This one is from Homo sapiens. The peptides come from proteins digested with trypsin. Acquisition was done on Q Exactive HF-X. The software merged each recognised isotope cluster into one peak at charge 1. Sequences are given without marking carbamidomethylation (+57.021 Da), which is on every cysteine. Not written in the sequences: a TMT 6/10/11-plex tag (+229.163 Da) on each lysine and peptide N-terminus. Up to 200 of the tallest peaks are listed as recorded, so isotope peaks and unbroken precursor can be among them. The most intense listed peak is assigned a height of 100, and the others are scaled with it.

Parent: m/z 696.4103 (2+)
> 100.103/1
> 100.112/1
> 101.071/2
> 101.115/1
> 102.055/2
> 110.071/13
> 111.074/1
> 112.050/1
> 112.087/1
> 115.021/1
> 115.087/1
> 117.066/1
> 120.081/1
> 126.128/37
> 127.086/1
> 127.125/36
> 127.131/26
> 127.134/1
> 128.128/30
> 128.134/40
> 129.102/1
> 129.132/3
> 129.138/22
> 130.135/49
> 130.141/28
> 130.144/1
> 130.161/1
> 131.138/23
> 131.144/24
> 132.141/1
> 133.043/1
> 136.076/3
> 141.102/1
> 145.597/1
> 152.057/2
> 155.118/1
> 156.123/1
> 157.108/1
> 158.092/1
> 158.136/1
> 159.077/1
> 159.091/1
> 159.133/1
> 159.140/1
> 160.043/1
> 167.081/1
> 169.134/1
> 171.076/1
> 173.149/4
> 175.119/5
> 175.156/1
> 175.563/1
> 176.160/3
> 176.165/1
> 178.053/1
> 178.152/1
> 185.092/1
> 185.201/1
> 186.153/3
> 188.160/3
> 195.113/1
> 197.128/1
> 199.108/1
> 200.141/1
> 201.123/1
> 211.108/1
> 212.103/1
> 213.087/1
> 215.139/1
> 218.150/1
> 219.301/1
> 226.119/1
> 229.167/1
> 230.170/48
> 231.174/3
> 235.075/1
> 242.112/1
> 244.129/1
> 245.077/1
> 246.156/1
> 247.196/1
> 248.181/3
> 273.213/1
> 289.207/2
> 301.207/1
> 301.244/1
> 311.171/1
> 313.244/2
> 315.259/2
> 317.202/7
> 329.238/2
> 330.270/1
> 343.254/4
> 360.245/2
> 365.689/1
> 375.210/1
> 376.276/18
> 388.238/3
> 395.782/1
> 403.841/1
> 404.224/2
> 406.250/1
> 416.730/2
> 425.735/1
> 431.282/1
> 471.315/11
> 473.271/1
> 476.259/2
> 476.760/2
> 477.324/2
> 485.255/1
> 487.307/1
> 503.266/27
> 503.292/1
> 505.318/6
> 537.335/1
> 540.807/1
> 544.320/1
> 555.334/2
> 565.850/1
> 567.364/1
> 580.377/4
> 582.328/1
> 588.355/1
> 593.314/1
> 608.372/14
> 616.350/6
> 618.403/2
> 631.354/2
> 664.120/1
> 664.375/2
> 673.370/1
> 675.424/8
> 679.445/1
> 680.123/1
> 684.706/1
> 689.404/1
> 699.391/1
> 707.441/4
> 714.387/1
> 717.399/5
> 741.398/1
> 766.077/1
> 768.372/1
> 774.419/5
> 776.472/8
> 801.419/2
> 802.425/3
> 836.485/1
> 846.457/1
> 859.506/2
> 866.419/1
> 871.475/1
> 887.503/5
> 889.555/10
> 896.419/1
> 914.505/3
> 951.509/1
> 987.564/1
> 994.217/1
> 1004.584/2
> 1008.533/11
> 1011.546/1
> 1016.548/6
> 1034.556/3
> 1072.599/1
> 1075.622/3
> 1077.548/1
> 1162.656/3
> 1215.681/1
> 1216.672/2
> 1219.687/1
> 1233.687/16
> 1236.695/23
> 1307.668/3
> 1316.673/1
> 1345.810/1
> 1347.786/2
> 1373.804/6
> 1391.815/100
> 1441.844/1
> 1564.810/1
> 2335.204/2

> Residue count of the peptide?
9 amino acid residues.

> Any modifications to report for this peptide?
No modification to report.

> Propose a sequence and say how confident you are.
SADLTGLEK - 0.99

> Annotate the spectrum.
p: 1391.815
tag reporter: 130.135
tag ion: 230.170
tag reporter: 128.134
tag reporter: 126.128
tag reporter: 127.125
tag reporter: 128.128
tag reporter: 130.141
b3: 503.266
tag reporter: 127.131
tag reporter: 131.144
tag reporter: 131.138
tag reporter: 129.138
y1: 376.276
y6: 889.555
y4: 675.424
y5: 776.472
b1: 317.202
b4: 616.350
y2: 505.318
b8: 1016.548
b6: 774.419
b5: 717.399
b7: 887.503
tag ion isotope: 231.174
tag reporter: 129.132
b2: 388.238
y8: 1075.622
y7: 1004.584
a7: 859.506
a1: 289.207
y3: 618.403
a2: 360.245
imm(E): 102.055
tag reporter isotope: 132.141
a5: 689.404
y2-H2O: 487.307
b3-H2O: 485.255
a4: 588.355
b5-H2O: 699.391
y7-NH3: 987.564
tag reporter: 130.144
tag reporter: 127.134